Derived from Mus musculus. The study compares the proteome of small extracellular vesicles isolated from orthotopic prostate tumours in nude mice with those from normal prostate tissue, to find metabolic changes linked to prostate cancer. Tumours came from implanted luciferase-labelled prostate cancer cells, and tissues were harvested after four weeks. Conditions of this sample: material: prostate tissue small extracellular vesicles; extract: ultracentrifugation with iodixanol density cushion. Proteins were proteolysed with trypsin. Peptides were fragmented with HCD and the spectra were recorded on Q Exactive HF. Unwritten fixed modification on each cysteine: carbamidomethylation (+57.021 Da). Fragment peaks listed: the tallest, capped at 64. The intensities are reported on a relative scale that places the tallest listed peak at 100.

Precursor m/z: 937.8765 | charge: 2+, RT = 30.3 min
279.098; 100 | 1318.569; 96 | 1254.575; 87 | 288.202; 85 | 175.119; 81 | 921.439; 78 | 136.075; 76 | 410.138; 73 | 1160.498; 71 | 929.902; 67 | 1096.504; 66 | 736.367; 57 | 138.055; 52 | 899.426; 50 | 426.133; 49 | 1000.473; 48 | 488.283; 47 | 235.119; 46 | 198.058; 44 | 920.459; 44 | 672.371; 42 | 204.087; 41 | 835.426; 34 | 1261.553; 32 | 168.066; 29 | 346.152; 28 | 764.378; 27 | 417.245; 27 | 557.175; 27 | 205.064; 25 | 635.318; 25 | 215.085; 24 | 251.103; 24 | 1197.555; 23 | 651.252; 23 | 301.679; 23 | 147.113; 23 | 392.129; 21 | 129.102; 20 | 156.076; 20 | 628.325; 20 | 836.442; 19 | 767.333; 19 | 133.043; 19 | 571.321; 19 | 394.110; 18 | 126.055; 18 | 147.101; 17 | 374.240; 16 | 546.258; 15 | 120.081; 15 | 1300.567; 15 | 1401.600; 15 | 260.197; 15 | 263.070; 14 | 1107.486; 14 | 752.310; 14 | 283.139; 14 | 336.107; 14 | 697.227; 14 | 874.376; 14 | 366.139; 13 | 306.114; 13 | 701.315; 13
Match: YDMM[Oxidation]GTCTYTM[Oxidation]AELR
Conf.: 0.75
Other contenders: YDM[Oxidation]MGTCTYTM[Oxidation]AELR [0.25]
The fragments leave the site open.
Peak assignments (best match):
m/z 133.043: C(cam) immonium
m/z 136.075: Y immonium
m/z 175.119: y1
m/z 205.064: int(M[Oxidation]G)
m/z 251.103: a2
m/z 279.098: b2
m/z 288.202: y2
m/z 306.114: int(M[Oxidation]GT)
m/z 336.107: int(MM[Oxidation]G)
m/z 392.129: b3-H2O
m/z 394.110: int(DMM[Oxidation])
m/z 410.138: b3
m/z 417.245: y3
m/z 488.283: y4
m/z 557.175: b4
m/z 571.321: y5-CH4SO
m/z 635.318: y5
m/z 672.371: y6-CH4SO
m/z 697.227: b6-H2O
m/z 736.367: y6
m/z 835.426: y7-CH4SO
m/z 899.426: y7
m/z 1000.473: y8
m/z 1096.504: y9-CH4SO
m/z 1160.498: y9
m/z 1197.555: y10-CH4SO
m/z 1254.575: y11-CH4SO
m/z 1261.553: y10
m/z 1300.567: y11-H2O
m/z 1318.569: y11